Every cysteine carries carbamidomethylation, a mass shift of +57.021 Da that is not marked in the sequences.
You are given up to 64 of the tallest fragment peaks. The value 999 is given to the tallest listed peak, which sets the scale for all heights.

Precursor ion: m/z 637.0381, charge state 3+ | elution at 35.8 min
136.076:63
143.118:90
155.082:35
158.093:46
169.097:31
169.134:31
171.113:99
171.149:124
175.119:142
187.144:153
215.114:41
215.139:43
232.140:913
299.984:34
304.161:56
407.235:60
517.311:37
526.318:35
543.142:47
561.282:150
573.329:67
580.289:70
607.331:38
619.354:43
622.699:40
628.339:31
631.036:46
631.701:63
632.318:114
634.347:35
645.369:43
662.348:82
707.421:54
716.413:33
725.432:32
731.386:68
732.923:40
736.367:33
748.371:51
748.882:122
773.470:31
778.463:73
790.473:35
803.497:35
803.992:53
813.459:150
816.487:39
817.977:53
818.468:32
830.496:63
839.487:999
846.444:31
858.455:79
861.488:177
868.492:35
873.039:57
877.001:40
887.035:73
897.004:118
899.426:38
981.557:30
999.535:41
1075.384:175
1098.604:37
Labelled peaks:
m/z 143.118: a2
m/z 158.093: y1-17
m/z 171.113: b2
m/z 175.119: y1
m/z 215.114: y2-17
m/z 232.140: y2
m/z 517.311: b10-18^2
m/z 526.318: b10^2
m/z 573.329: y5
m/z 619.354: b12^2
m/z 631.036: p-18^3
m/z 725.432: b14^2
m/z 732.923: y13-17^2
m/z 817.977: y15-17^2
m/z 839.487: b16^2
m/z 861.488: y16-17^2
m/z 897.004: y17-17^2
Sequence: VASGLLRPTRGEVILDGR
P(correct): 90%
Mods: none
Formula: C82H145N27O25
Theoretical neutral mass: 1908.0905 Da
Mass error: +1.0 ppm
Neutral mass: 1908.092 Da

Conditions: This one is from Frankia alni ACN14a. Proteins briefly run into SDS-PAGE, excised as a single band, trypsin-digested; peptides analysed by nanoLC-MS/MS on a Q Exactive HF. Proteolysis was carried out with trypsin.